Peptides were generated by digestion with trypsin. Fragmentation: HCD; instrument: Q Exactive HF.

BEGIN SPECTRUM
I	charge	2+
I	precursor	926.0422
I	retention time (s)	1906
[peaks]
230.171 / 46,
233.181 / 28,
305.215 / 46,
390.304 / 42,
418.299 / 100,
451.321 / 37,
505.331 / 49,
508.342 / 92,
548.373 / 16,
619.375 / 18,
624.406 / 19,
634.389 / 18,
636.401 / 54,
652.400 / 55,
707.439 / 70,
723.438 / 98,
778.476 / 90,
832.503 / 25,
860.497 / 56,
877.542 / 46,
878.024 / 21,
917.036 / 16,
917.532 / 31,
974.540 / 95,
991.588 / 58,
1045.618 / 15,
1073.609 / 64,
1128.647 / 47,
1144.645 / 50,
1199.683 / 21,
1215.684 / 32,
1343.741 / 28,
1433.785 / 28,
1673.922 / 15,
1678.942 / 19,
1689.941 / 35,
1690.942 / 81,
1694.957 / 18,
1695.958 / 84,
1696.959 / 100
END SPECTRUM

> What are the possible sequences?
[+304.2071]-ISFAHNVAAQGK[+304.2071]
Conf.: 0.99

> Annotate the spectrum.
451.321  y1+
508.342  y2+
636.401  y3+
707.439  y4+
778.476  y5+
877.542  y6+
991.588  y7+
1128.647  y8+
1199.683  y9+
1433.785  y11+
418.299  b1+
505.331  b2+
652.400  b3+
723.438  b4+
860.497  b5+
974.540  b6+
1073.609  b7+
1144.645  b8+
1215.684  b9+
1343.741  b10+
619.375  y3-NH3+
634.389  b3-H2O+
390.304  a1+
624.406  a3+
832.503  a5+
1045.618  a7+
917.036  precursor-H2O++
917.532  precursor-NH3++
305.215  intact tag

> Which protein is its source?
Rab GDP dissociation inhibitor beta (GDI2, P50395), residues 337 to 348.